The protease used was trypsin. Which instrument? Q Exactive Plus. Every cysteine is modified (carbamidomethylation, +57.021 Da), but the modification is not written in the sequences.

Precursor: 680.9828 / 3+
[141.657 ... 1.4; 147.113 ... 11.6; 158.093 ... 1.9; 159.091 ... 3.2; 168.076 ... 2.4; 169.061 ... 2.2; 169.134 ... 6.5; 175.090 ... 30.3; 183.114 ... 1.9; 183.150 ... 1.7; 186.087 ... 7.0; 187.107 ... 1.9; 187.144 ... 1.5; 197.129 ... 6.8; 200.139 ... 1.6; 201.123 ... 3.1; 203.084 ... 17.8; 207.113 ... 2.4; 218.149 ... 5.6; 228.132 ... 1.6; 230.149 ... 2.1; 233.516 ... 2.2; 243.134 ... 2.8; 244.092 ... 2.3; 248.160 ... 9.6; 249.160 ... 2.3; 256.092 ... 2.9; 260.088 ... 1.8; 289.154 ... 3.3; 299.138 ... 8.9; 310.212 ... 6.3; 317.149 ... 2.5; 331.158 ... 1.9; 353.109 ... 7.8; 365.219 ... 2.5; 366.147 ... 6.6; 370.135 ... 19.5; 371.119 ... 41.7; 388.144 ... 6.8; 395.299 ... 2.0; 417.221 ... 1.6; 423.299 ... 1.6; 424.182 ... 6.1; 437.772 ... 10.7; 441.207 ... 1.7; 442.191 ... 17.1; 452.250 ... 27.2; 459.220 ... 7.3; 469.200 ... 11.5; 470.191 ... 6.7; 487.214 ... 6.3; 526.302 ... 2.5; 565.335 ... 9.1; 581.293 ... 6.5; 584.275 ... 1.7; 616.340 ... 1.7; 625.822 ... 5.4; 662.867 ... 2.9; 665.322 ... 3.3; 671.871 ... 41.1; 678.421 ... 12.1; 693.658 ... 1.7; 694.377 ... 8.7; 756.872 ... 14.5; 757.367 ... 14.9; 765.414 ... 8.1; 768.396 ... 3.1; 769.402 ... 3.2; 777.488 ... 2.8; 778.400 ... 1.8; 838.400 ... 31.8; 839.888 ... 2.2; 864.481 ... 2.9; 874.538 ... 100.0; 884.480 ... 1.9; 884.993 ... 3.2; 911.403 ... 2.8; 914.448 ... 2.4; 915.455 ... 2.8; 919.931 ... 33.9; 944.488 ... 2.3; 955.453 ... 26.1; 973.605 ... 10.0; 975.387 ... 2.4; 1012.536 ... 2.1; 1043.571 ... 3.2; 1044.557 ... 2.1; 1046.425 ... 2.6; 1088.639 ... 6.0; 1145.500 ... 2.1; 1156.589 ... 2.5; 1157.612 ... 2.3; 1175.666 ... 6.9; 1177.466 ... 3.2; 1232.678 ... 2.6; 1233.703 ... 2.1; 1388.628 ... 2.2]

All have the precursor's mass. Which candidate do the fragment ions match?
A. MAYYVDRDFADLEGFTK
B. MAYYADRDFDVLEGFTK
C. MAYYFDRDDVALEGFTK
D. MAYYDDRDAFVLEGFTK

Best fit: C

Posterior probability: 0.99
Marked peaks: 147.113 = y1; 175.090 = a2; 203.084 = b2; 230.149 = y2-H2O; 248.160 = y2; 366.147 = b3; 452.250 = y4; 581.293 = y5; 625.822 = y11(2+); 694.377 = y6; 756.872 = y13(2+); 757.367 = y13(2+) iso1; 765.414 = y7; 838.400 = y14(2+); 864.481 = y8; 919.931 = y15(2+); 955.453 = y16(2+); 1177.466 = b9